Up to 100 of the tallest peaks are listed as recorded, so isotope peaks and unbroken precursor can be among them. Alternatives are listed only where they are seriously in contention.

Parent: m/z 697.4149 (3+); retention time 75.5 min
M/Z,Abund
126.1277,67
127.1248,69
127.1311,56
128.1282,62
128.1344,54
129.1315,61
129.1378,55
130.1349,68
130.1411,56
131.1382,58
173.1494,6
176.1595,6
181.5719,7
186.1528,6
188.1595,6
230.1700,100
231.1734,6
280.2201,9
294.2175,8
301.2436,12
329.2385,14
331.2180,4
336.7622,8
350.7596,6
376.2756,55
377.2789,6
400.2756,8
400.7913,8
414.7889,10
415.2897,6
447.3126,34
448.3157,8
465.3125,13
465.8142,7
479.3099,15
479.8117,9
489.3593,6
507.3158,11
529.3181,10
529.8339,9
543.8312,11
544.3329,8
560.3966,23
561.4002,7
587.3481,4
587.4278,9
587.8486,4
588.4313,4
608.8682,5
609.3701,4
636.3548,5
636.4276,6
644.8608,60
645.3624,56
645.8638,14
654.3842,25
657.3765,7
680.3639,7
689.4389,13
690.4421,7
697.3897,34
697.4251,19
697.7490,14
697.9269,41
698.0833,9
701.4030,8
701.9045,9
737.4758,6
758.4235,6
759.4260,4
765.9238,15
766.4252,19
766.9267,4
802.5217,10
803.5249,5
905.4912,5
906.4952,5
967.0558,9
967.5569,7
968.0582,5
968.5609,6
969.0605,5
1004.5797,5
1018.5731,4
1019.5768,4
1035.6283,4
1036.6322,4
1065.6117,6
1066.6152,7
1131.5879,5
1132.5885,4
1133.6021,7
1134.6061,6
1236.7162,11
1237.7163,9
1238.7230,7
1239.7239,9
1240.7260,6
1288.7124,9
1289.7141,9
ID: [TMT6plex]-K[TMT6plex]LQEESDLELAK[TMT6plex] [99%]
Chemical formula: C84[13C]12H163N18[15N]3O29
Theoretical neutral mass: 2089.2239 Da
Precursor error: -0.5 ppm
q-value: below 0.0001
Measured neutral mass: 2089.223 Da
Residues the ladder does not order: none
Peak assignments: 230.1700 -> whole tag | 127.1248 -> reporter ion | 130.1349 -> reporter ion | 126.1277 -> reporter ion | 128.1282 -> reporter ion | 129.1315 -> reporter ion | 644.8608 -> b7++ | 131.1382 -> reporter ion | 127.1311 -> reporter ion | 645.3624 -> b7++ isotope | 130.1411 -> reporter ion | 376.2756 -> y1 | 129.1378 -> reporter ion | 128.1344 -> reporter ion | 447.3126 -> y2 | 560.3966 -> y3 | 766.4252 -> b9++ isotope | 765.9238 -> b9++ | 479.3099 -> b4++ | 645.8638 -> b7++ 2nd isotope | 689.4389 -> y4 | 543.8312 -> b5++ | 802.5217 -> y5 | 414.7889 -> b3++ | 1288.7124 -> b7 | 587.4278 -> b1 | 1289.7141 -> b7 isotope | 479.8117 -> b4++ isotope | 701.9045 -> b8++ isotope | 701.4030 -> b8++ | 544.3329 -> b5++ isotope | 294.2175 -> b1++ | 448.3157 -> y2 isotope | 690.4421 -> y4 isotope | 561.4002 -> y3 isotope | 377.2789 -> y1 isotope | 350.7596 -> b2++ | 231.1734 -> whole tag isotope | 415.2897 -> b3++ isotope | 803.5249 -> y5 isotope | 1004.5797 -> y7 | 766.9267 -> b9++ 2nd isotope | 587.3481 -> b6++ | 588.4313 -> b1 isotope | 587.8486 -> b6++ isotope
Probable second peptide in the scan: [TMT6plex]-VAEQTFIK[TMT6plex] [z=2] - 400.2756 -> b2 | 489.3593 -> y2 | 529.3181 -> b3 | 636.4276 -> y3 | 657.3765 -> b4 | 737.4758 -> y4 | 758.4235 -> b5 | 905.4912 -> b6 | 1018.5731 -> b7 | 1065.6117 -> y7

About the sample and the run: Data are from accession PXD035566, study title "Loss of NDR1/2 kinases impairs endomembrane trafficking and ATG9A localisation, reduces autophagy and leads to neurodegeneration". Sample species: Mus musculus. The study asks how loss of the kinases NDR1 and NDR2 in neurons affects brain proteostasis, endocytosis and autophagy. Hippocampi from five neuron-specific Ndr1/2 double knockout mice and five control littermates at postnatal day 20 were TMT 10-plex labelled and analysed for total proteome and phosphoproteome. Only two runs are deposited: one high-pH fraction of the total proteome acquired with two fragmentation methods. Sample details: strain: C57BL/6J background; material: hippocampus; time: postnatal day 20; extract: total proteome (phospho-enrichment flow-through), high-pH reversed-phase fraction; tmt mix: 5 control and 5 Ndr1/2 double knockout hippocampi; fraction: high-pH fraction 4. For digestion, trypsin was used. Spectra from Orbitrap Eclipse, fragmentation method HCD.